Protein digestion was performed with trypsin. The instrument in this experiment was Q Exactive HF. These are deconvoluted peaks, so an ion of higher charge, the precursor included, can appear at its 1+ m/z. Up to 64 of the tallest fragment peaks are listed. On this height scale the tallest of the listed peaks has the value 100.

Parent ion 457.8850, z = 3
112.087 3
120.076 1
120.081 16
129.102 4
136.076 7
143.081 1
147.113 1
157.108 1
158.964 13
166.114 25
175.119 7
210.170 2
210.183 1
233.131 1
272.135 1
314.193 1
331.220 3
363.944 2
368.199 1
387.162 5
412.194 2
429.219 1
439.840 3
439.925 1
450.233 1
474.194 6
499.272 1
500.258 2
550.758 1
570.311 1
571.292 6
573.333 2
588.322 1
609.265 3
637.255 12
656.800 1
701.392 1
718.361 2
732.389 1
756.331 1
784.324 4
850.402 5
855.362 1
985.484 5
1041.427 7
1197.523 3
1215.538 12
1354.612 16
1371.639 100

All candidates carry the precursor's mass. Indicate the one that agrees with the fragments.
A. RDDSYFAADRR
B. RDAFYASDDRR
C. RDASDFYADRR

Option A. Series b and y, matched ions: 16 for A, 8 for B and 9 for C.

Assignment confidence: 0.99
Ion assignments: [(1371.64, "precursor"), (166.11, "y2^2"), (120.08, "imm(F)"), (1215.54, "y10"), (637.26, "b5"), (1041.43, "b9"), (136.08, "imm(Y)"), (175.12, "y1"), (474.19, "b4"), (571.29, "y5-17"), (387.16, "b3"), (985.48, "y8"), (784.32, "b6"), (112.09, "imm(R-17)"), (1197.52, "b10"), (331.22, "y2"), (609.27, "a5"), (718.36, "y6-17"), (500.26, "y4-17"), (429.22, "y3-17"), (499.27, "y4-18"), (550.76, "y9^2"), (143.08, "int. AA"), (368.20, "y6^2"), (314.19, "y2-17"), (570.31, "y5-18"), (272.14, "b2"), (855.36, "b7"), (588.32, "y5"), (756.33, "a6"), (157.11, "y1-18")]